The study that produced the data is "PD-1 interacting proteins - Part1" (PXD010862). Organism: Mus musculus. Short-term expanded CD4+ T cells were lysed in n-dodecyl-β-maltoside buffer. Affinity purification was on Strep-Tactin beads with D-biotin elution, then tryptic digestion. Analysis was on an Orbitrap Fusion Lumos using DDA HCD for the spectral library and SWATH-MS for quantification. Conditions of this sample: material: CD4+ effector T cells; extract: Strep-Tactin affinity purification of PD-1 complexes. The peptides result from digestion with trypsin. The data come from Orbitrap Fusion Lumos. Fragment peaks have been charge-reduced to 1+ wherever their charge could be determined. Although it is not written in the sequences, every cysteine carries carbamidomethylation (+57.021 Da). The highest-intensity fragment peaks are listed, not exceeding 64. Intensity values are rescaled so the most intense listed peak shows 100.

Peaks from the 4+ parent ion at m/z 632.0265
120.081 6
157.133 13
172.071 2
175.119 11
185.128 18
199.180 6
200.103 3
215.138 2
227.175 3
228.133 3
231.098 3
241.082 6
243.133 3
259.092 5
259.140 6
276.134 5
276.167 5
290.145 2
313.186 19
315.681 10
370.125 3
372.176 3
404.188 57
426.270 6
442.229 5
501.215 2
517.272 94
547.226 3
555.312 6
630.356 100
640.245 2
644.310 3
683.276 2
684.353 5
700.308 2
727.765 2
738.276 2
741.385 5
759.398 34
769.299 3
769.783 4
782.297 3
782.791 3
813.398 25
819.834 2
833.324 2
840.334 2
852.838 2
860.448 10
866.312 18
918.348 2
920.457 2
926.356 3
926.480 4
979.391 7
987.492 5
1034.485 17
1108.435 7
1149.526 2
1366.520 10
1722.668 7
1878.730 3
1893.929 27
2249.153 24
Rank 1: IAQLEEELEEEQGNTELINDR with an iron(III) ion in place of three protons (+52.911 Da); the site is not settled
ID confidence: 90%
Alternative assignments: -
Source protein: Myosin-9 (Myh9, Q8VDD5) | Organism: Mus musculus | Neutral mass: 2524.077 Da
Peaks accounted for:
120.081 6 ?
157.133 13 a2
172.071 2 internal GN
175.119 11 y1
185.128 18 b2
199.180 6 internal LI-28
200.103 3 internal AQ
215.138 2 internal LE-28
227.175 3 internal LI
228.133 3 internal IN
231.098 3 internal TE
241.082 6 internal EE-18
243.133 3 internal LE
259.092 5 internal EE
259.140 6 y4^2
276.134 5 ?
276.167 5 ?
290.145 2 y2
313.186 19 b3
315.681 10 y5^2
370.125 3 ?
372.176 3 internal LEE
404.188 57 y3
426.270 6 b4
442.229 5 internal AQLE
501.215 2 internal LEEE
517.272 94 y4
547.226 3 ?
555.312 6 b5
630.356 100 y5
640.245 2 ?
644.310 3 ?
683.276 2 ?
684.353 5 b6
700.308 2 ?
727.765 2 ?
738.276 2 ?
741.385 5 y6-18
759.398 34 y6
769.299 3 ?
769.783 4 ?
782.297 3 ?
782.791 3 ?
813.398 25 ?
819.834 2 ?
833.324 2 ?
840.334 2 ?
852.838 2 ?
860.448 10 y7
866.312 18 b7
918.348 2 ?
920.457 2 ?
926.356 3 ?
926.480 4 ?
979.391 7 b8
987.492 5 ?
1034.485 17 ?
1108.435 7 b9
1149.526 2 ?
1366.520 10 b11
1722.668 7 ?
1878.730 3 ?
1893.929 27 ?
2249.153 24 ?